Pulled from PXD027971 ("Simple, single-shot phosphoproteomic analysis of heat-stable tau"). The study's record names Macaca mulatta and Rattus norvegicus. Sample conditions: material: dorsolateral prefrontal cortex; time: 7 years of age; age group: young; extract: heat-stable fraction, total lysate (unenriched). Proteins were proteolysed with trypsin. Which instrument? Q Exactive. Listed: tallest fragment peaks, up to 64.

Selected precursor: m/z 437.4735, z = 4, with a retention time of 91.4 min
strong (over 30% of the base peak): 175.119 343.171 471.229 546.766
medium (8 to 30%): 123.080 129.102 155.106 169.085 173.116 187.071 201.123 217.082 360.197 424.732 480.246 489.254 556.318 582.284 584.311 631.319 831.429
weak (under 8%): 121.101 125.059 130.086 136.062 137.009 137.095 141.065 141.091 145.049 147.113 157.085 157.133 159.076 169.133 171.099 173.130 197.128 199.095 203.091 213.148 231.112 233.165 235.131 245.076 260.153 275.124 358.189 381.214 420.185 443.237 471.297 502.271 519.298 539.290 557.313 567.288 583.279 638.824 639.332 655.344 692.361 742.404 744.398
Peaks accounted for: y_1 (175.12), y_4 (519.30), y_4++ (260.15), y_6++ (381.21), y_7++ (424.73), y_8++ (489.25), y_9++ (546.77), y_10++ (582.28), y_11++ (638.82), b_3 (343.17), b_4 (471.23), b_5 (584.31), b_6 (655.34), y_4-NH3 (502.27), y_5-NH3 (631.32), y_6-NH3 (744.40), y_7-NH3 (831.43), y_8-H2O++ (480.25), b_5-NH3 (567.29), a_4 (443.24), a_5 (556.32), int AD-CO (159.08), int SL-CO (173.13), int AD (187.07), int SL (201.12), int ES (217.08), int DE (245.08)
Candidates: {"RADQLADESLESTRR": "confident"}
Theoretical neutral mass: 1745.8656 Da | Intensity explained: 67% | Backbone bonds with an ion: 9 of 14 | Order taken from the database: R1-D3, L10-E11, S12-R14